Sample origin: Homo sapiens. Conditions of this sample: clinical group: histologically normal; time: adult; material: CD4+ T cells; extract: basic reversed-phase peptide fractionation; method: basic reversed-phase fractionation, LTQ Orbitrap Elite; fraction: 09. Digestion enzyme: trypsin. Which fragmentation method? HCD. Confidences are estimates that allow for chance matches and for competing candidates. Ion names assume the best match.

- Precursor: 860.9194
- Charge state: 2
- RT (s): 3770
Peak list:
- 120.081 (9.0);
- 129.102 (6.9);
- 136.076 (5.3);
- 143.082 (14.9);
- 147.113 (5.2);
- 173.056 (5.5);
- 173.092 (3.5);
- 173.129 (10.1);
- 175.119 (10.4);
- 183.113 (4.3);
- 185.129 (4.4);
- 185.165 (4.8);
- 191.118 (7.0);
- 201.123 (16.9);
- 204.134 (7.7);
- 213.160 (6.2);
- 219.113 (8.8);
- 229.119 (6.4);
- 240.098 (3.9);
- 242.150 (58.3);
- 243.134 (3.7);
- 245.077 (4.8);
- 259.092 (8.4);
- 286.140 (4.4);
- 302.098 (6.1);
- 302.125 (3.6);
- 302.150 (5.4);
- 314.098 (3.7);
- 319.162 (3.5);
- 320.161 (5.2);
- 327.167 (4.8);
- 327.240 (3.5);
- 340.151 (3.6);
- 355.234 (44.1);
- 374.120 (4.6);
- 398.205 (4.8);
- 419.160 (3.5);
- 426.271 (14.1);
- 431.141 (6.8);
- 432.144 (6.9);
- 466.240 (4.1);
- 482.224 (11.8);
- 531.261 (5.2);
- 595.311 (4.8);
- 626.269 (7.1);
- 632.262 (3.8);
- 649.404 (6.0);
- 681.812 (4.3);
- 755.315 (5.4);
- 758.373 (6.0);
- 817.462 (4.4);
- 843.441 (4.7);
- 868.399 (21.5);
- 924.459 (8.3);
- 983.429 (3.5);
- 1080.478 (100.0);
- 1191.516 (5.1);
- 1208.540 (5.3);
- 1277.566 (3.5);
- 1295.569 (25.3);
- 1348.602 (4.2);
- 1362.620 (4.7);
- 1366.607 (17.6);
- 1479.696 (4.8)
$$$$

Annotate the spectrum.
imm(F) 120.081, b1 143.082, y1 175.119, int. LA 185.129, int. VL-CO 185.165, int. DL-CO 201.123, int. VL 213.160, int. DL 229.119, b2 242.150, int. LE 243.134, a3 327.240, b3 355.234, b4 426.271, y4 466.240, y5 626.269, y6 755.315, y7 868.399, y8 983.429, y9 1080.478, y10-NH3 1191.516, y10 1208.540, y11-H2O 1277.566, y11 1295.569, y12-H2O 1348.602, y12 1366.607, y13 1479.696

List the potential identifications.
[+43.0058]-VVLASQPDLEC[+57.0215]GFSR
Certainty: almost certain, 99%
Other contenders: none found

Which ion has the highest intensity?
The peak at m/z 1080.478 is the ion y9, which here means the last 9 residues (PDLECGFSR), charge 1+.

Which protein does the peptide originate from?
Cleavage and polyadenylation specificity factor subunit 2 (CPSF2, Q9P2I0), residues 325 to 339.

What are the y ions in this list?
y1, y4, y5, y6, y7, y8, y9, y10, y11, y12 and y13.